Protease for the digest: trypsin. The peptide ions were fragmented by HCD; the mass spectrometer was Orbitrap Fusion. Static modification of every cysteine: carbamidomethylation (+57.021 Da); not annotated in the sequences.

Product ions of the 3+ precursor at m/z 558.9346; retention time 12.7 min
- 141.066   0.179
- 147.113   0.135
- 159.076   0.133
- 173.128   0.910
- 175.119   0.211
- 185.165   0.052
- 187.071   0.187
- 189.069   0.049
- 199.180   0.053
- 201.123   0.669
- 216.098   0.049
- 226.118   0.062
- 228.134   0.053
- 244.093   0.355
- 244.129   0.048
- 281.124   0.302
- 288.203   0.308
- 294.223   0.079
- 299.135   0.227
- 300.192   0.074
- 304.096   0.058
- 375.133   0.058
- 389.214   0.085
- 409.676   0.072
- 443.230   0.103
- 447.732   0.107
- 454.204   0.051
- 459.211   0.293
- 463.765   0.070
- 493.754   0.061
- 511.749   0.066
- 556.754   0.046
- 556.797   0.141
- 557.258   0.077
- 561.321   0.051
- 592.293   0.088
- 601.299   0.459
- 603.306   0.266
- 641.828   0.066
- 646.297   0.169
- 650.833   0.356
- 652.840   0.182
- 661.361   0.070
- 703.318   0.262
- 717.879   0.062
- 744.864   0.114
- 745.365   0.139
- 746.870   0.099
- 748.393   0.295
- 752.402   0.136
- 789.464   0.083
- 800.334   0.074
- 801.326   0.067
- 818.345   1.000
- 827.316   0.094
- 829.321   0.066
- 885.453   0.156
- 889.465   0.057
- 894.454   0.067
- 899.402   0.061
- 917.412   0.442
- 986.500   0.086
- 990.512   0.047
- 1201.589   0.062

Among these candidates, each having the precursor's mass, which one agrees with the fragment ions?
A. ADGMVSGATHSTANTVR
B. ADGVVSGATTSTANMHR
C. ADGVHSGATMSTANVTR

ADGMVSGATHSTANTVR, choice A. Series b and y, matched ions: 14 for A, 7 for B and 6 for C.

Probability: 0.99
Peaks accounted for: 159.08 -> a2; 175.12 -> y1; 187.07 -> b2; 216.10 -> a3; 226.12 -> int. VSG-H2O; 244.09 -> b3; 244.13 -> int. VSG; 304.10 -> int. DGM; 375.13 -> b4; 443.23 -> y8 2+; 493.75 -> y9 2+; 592.29 -> y12-H2O 2+; 601.30 -> y12 2+; 641.83 -> y13-H2O 2+; 650.83 -> y13 2+; 661.36 -> y6; 744.86 -> y15 2+; 745.37 -> y15 2+ iso1; 748.39 -> y7; 885.45 -> y8; 986.50 -> y9; 1201.59 -> y12